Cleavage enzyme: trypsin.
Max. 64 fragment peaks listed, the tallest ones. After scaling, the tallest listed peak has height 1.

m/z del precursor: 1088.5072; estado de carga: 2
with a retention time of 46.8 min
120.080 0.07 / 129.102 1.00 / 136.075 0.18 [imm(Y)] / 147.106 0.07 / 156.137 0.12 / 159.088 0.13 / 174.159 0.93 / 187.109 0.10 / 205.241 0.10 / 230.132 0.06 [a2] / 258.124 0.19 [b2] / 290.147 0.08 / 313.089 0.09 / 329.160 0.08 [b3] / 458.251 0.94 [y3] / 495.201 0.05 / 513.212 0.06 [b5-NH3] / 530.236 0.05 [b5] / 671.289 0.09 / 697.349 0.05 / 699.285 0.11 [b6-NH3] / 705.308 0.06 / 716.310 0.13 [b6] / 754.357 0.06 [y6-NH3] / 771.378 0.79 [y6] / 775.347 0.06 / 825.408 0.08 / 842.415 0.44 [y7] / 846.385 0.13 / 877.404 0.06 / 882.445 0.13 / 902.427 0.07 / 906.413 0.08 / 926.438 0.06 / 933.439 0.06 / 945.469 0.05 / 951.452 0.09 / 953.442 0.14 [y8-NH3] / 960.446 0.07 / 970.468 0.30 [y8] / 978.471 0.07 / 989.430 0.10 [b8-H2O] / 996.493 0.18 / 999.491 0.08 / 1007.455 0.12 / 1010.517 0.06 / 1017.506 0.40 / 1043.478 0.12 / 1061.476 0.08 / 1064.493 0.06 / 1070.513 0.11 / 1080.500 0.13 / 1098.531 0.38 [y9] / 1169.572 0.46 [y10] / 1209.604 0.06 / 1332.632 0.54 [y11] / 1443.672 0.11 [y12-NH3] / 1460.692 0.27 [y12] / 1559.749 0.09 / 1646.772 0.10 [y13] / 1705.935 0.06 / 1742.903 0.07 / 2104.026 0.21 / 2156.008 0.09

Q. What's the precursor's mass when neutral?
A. 2175.000 Da, i.e. (m/z − 1.00728) × 2.

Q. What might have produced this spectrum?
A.
#1 AWASNWQYAQQAPTDPWR, 99%